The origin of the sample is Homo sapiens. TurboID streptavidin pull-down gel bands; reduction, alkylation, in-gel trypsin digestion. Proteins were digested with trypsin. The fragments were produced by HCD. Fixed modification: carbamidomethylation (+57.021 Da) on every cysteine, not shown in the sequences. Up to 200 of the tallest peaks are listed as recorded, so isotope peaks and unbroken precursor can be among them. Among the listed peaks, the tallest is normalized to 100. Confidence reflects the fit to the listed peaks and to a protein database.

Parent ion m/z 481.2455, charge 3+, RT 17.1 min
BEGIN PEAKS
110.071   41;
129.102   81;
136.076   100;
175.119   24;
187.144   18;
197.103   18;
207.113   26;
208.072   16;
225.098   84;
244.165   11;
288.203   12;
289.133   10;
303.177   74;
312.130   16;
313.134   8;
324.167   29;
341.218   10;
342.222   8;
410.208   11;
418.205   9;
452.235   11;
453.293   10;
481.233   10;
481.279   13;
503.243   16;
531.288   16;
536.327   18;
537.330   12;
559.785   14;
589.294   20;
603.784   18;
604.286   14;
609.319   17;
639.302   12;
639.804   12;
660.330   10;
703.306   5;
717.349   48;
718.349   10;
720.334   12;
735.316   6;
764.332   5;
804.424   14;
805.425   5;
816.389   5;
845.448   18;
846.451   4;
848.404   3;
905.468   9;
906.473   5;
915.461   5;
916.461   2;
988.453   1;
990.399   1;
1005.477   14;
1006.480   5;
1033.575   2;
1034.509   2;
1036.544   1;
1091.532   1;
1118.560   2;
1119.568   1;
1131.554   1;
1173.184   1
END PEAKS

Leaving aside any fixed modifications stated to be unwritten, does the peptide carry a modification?
No, there is none to report.

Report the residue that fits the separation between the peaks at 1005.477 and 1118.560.
The step is 113.083; leucine or isoleucine (L/I) has residue mass 113.084 and matches it.

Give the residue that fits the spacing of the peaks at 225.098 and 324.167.
Between the peaks lies a gap of 99.069, matching valine (V), for which the residue mass is 99.068.

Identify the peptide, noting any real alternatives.
SHVLCKGELDQR
Estimated confidence: secure, 99%

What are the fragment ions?
imm H 110.071, y1 175.119, a2 197.103, b2 225.098, internal CK 289.133, y2 303.177, b3 324.167, y3 418.205, y11(3+) 452.235, y8(2+) 503.243, y4 531.288, y9(2+) 559.785, y10(2+) 609.319, y5 660.330, y6 717.349, y6+i 718.349, y7 845.448, y7+i 846.451, y8-17 988.453, y8 1005.477, y8+i 1006.480, y9 1118.560, y9+i 1119.568